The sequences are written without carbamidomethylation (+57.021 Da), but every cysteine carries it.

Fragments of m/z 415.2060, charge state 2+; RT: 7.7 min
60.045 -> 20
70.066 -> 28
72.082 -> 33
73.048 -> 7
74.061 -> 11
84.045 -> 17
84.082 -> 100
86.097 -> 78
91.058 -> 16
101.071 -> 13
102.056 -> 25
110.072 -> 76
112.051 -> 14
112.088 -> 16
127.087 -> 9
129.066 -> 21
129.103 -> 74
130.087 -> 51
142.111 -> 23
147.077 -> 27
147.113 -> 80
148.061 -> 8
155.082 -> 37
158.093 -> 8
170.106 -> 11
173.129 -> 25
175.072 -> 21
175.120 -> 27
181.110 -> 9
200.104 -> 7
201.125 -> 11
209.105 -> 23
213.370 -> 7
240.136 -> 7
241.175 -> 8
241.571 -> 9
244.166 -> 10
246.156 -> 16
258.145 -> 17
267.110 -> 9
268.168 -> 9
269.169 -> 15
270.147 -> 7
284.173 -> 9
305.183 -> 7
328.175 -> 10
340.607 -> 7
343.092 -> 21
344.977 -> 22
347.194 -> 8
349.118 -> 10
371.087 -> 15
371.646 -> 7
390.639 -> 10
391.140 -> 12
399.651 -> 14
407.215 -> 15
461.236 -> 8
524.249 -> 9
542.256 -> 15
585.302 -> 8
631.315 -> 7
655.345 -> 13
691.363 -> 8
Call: SSLEEHK (confidence 0.90)
Monoisotopic mass: 828.3977 Da
Error: -0.4 ppm
Explained intensity: 50%
Measured neutral mass: 828.397 Da
Peak annotations: 147.113: y1, 284.173: y2, 542.256: y4, 655.345: y5, 328.175: y5(2+), 175.072: b2, 129.103: y1-H2O, 130.087: y1-NH3, 524.249: y4-H2O, 270.147: b3-H2O, 60.045: a1, 147.077: a2, 84.045: imm E-H2O, 84.082: imm K-NH3, 86.097: imm L/I, 102.056: imm E, 110.072: imm H

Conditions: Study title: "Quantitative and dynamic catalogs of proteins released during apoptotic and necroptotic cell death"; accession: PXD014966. Biological source: Homo sapiens. Sample conditions: time: 1 h; method: label-free. Protease for the digest: trypsin. The technique used to fragment the peptides was HCD.